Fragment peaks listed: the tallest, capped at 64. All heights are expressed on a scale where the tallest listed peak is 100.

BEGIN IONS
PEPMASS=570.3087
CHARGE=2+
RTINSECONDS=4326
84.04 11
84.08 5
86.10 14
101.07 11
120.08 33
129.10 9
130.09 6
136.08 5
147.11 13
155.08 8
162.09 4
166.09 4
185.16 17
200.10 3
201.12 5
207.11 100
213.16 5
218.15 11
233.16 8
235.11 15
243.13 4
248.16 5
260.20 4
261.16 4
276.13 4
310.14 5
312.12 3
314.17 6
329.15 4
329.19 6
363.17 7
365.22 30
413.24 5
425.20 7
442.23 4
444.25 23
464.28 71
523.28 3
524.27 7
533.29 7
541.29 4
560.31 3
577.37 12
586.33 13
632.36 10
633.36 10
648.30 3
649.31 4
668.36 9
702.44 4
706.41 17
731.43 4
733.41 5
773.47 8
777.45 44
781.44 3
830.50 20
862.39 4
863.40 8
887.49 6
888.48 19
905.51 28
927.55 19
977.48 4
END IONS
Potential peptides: {"SFQAELVFAK": "99%"}
PTMs: none | Formula: C54H82N12O15 | Bonds covered: 7 of 9 | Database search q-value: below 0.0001 | Measured neutral mass: 1138.603 Da | Order taken from the database: S1-F2, L6-V7
Labelled peaks:
m/z 147.11: y1
m/z 218.15: y2
m/z 365.22: y3
m/z 577.37: y5
m/z 706.41: y6
m/z 777.45: y7
m/z 905.51: y8
m/z 235.11: b2
m/z 363.17: b3
m/z 129.10: y1-18
m/z 130.09: y1-17
m/z 201.12: y2-17
m/z 887.49: y8-18
m/z 888.48: y8-17
m/z 444.25: y8-18^2
m/z 207.11: a2
m/z 185.16: LV-28 internal
m/z 200.10: QA internal
m/z 213.16: LV internal
m/z 243.13: EL internal
m/z 276.13: FQ internal
m/z 314.17: AEL internal
m/z 329.15: QAE internal
m/z 413.24: AELV internal
m/z 442.23: QAEL internal
m/z 84.04: immonium E-18
m/z 84.08: immonium K-17
m/z 86.10: immonium L/I
m/z 101.07: immonium Q
m/z 120.08: immonium F
Looks chimeric with: KM(+15.99)LGSDVDLVVGDITK (3+, m/z 569.31): y2 248.16, y5 533.29, y6 632.36, b6 648.30, y7 731.43, b8 862.39

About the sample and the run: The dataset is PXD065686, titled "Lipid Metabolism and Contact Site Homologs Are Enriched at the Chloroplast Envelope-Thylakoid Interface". Sample from Lathyrus oleraceus. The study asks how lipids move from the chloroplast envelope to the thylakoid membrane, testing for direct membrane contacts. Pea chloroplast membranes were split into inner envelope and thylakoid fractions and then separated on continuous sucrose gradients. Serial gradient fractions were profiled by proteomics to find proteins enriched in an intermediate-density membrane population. The sample: material: chloroplast membrane fraction; extract: sucrose gradient membrane fraction, in-gel tryptic digest. Protein cleavage by trypsin. MS/MS acquired on Orbitrap Eclipse.